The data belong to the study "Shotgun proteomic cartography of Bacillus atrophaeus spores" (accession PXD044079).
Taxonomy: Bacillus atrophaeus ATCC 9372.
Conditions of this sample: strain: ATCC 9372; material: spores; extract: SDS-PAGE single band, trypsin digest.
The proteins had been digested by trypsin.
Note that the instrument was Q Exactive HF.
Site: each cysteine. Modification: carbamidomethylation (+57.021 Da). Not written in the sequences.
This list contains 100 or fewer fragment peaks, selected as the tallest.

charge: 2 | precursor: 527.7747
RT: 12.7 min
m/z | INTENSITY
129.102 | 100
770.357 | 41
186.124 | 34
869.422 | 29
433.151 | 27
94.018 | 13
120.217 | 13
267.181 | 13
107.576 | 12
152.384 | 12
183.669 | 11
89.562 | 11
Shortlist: {"GKVYETTEK": 0.90}
Formula: C46H75N11O17
Precursor mass error: +0.6 ppm
Share of listed intensity explained: 68%
Bond coverage: 2 of 8
Protein match: GTPase Der (engA, A0ABN3ZB85)
Position in protein: 237-245
Taxon: Bacillus atrophaeus
Observed mass: 1053.535 Da
Ion assignments: y6 at 770.357, y7 at 869.422, b2 at 186.124, y1-H2O at 129.102, b3-H2O at 267.181